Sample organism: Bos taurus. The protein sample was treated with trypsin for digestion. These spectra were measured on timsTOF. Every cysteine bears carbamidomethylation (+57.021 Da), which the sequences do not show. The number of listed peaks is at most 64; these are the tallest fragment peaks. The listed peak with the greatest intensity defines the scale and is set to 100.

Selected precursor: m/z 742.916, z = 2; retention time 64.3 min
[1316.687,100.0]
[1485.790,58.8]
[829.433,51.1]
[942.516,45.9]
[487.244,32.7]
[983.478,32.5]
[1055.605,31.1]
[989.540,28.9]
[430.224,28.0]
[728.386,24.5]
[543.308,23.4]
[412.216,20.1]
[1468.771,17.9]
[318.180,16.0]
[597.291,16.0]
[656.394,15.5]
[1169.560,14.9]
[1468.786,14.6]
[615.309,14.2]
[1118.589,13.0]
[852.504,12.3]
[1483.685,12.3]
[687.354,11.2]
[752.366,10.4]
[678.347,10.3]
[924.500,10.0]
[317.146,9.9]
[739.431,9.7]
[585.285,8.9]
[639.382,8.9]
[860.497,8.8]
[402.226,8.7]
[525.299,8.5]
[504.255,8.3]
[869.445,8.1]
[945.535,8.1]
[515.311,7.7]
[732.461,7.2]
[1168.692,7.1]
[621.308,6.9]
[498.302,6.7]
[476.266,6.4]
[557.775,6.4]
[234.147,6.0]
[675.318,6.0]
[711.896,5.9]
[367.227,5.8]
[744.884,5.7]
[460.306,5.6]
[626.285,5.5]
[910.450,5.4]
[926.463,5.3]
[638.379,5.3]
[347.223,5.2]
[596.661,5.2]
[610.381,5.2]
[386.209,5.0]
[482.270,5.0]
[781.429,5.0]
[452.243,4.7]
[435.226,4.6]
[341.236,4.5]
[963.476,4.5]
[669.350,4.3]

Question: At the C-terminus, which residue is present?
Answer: Lysine, K.

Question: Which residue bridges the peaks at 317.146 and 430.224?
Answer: The interval measures 113.078 and matches leucine or isoleucine (L/I), residue mass 113.084.

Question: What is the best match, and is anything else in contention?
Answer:
1) TGTGLLLTLQPDQK (very high, 99%)

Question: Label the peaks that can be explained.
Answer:
487.244	y4
615.309	y5 +Q
728.386	y6 +L
829.433	y7 +T
942.516	y8 +L
1055.605	y9 +L
1168.692	y10 +L
317.146	b4
430.224	b5 +L
543.308	b6 +L
656.394	b7 +L
597.291	y5-H2O
924.500	y8-H2O
412.216	b5-H2O
525.299	b6-H2O
638.379	b7-H2O
739.431	b8-H2O
852.504	b9-H2O
515.311	a6
Likely also present: LGPTEEETVALLSK/2 at m/z 743.90, with y3 347.223, y4 460.306, y8 860.497, y9 989.540, y10 1118.589, y12 1316.687